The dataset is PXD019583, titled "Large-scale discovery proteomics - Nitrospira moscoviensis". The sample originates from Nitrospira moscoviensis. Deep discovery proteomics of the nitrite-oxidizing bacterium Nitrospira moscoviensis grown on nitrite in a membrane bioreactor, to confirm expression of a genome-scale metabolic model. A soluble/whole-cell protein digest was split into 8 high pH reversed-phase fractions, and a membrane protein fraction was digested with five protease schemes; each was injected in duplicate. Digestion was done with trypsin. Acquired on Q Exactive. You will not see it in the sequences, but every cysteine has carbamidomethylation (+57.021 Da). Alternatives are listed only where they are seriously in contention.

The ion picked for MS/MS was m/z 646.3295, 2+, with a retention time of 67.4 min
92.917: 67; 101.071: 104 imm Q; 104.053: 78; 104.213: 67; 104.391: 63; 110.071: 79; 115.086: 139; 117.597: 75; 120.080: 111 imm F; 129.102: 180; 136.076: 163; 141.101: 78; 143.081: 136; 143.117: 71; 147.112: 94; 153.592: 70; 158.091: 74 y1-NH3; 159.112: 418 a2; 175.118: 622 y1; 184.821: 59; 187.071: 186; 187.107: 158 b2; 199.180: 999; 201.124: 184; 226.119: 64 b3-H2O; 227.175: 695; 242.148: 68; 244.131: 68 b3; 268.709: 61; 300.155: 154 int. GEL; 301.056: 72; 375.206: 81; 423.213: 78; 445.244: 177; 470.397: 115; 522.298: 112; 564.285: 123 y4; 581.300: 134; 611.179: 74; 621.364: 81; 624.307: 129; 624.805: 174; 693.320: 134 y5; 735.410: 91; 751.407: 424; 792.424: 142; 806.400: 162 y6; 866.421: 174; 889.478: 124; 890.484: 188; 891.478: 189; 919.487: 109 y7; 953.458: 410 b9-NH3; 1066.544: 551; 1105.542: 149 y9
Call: SVGELLENQFR
How sure: 90%
Calculated monoisotopic mass: 1290.6568 Da
Observed mass: 1290.644 Da